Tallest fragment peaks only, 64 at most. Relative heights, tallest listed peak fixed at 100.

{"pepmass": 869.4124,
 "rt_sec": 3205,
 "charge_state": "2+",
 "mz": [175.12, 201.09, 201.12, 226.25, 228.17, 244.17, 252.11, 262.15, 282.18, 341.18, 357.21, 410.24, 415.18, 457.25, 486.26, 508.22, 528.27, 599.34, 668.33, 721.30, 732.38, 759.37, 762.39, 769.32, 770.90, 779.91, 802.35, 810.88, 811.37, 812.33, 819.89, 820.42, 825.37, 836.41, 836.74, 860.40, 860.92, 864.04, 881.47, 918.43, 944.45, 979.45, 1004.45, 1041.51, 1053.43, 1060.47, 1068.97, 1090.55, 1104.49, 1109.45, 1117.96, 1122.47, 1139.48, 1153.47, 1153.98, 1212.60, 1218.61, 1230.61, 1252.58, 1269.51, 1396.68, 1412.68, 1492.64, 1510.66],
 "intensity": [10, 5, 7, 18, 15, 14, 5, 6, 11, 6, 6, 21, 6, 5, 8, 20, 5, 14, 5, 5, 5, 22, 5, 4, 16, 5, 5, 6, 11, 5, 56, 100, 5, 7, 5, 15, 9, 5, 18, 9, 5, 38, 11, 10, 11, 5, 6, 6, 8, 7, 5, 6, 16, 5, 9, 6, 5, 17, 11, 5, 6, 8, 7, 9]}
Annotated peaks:
- 201.12: int(SL)
- 228.17: b2
- 244.17: y2
- 357.21: b3
- 410.24: y4-H3PO4
- 486.26: b4
- 508.22: y4
- 599.34: b5
- 759.37: b6
- 770.90: y14-H3PO4²⁺
- 820.42: parent-H3PO4²⁺
- 860.40: parent-H2O²⁺
- 881.47: y9-H3PO4
- 979.45: y9
- 1041.51: y10-H3PO4
- 1139.48: y10
- 1212.60: b11-H2O
- 1230.61: b11
- 1252.58: y11
- 1396.68: b13-H3PO4
- 1412.68: y13-H3PO4
- 1492.64: y13-H2O
- 1510.66: y13
Call: VKEELC(+57.02)PSSSLPS(+79.97)PK
P(correct): 99%
Mass error: +2.7 ppm
Share of listed intensity explained: 55%
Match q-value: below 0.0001
Neutral mass: 1736.810 Da
Stretches of unproven order: V1-K2, P7-L11, P12-S13, P14-K15

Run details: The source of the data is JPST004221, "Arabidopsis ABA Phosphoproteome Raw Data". The biological source of the sample is Arabidopsis thaliana. Conditions of this sample: strain: Col-0; genotype: wild type; material: shoot; treatment: abscisic acid (ABA); dose: 50 µM; time: 90 min; extract: phosphopeptide enrichment (HAMMOC). Protease: trypsin. Precursors were fragmented using HCD; instrument: Q Exactive.